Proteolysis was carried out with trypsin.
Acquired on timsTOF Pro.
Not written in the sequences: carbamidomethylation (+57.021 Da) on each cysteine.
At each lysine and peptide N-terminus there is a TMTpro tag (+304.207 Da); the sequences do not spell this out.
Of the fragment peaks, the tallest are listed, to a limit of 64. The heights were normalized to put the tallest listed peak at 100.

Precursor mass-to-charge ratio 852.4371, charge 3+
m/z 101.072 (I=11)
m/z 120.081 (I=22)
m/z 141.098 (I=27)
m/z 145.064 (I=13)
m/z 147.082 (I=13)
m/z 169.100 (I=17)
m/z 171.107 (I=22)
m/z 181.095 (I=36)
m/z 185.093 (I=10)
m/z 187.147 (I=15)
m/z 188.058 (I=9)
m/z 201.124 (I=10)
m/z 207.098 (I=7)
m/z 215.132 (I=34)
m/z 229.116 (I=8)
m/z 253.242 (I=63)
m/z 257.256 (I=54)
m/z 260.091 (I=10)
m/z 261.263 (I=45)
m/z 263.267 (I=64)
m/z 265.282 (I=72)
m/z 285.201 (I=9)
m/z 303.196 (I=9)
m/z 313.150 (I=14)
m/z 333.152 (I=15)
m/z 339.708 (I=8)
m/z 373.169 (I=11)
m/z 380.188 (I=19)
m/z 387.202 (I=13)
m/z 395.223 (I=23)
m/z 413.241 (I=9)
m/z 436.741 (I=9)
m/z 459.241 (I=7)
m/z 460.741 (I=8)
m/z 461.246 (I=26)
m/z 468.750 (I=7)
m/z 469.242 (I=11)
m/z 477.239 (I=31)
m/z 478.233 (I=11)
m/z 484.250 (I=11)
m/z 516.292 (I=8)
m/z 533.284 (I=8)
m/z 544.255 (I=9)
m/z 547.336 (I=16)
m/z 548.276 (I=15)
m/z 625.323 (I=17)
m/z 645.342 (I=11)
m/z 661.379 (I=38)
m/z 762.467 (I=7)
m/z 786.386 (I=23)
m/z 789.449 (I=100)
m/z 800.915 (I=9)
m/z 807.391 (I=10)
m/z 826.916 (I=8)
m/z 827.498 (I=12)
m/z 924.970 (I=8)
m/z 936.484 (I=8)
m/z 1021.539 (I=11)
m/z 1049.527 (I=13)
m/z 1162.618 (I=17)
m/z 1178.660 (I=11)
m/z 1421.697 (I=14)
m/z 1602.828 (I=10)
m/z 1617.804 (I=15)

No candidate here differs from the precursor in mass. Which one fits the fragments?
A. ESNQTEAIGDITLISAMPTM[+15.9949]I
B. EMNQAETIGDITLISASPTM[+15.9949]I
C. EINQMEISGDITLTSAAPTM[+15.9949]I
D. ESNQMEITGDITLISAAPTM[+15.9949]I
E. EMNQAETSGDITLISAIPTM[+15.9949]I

Selected: C, EINQMEISGDITLTSAAPTM[+15.9949]I. Per candidate, the matched b and y ions number 2 for A, 4 for B, 11 for C, 3 for D and 3 for E.

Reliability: very strong
Fragment annotation: y3 380.19 | y4 477.24 | y5 548.28 | y8 807.39 | y10 1021.54 | b2 547.34 | b3 661.38 | b4 789.45 | b6 1049.53 | b7 1162.62 | b10 1421.70 | y4-CH4SO 413.24 | b12-H2O 1617.80 | immonium Q 101.07